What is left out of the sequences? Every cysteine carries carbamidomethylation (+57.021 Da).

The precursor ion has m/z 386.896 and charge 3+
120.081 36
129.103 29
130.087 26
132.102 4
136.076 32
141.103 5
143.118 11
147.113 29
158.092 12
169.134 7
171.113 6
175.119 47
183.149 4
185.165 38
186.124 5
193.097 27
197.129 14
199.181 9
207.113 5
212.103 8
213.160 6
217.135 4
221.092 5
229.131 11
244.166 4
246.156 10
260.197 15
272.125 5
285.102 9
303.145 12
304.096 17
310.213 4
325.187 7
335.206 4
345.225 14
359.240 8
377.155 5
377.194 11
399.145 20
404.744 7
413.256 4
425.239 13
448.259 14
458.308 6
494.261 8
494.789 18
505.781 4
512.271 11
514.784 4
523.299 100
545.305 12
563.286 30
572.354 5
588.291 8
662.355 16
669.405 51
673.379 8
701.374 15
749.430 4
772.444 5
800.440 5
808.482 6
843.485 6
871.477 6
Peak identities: 175.119 = y1 +R | 246.156 = y2 +A | 345.225 = y3 +V | 458.308 = y4 +I | 572.354 = y5 +N | 669.405 = y6 +P | 335.206 = y6^2+ | 413.256 = y7^2+ +R | 494.789 = y8^2+ +Y | 523.299 = y9^2+ +G | 171.113 = b2 +LG | 701.374 = b6 | 158.092 = y1-17 | 229.131 = y2-17 | 808.482 = y7-17 | 404.744 = y7-17^2+ | 514.784 = y9-17^2+ | 448.259 = b8-18^2+ | 143.118 = a2 | 673.379 = a6 | 185.165 = internal-IV-28 | 193.097 = internal-GY-28 | 212.103 = internal-PN | 213.160 = internal-IV | 221.092 = internal-GY | 325.187 = internal-PNI | 377.194 = internal-GYR | 136.076 = immonium Y
Proposed sequence: LGYRPNIVAR
ID confidence: 99%
Could also be: n/a
Modified residues: none
Monoisotopic mass: 1157.6669 Da
Intensity explained: 55%
Backbone bonds with an ion: 9 of 9
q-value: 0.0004
Residues whose order the peaks leave open: none

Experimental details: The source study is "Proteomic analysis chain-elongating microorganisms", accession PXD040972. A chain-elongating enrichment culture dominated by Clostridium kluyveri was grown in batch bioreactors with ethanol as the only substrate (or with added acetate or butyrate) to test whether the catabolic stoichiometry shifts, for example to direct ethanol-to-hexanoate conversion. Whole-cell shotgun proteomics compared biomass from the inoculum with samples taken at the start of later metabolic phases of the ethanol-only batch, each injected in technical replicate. Sample details: organism: Clostridium kluyveri-dominated enrichment culture; material: cell pellet; medium: mineral medium. The sample was digested using trypsin. Instrument: Q Exactive, HCD.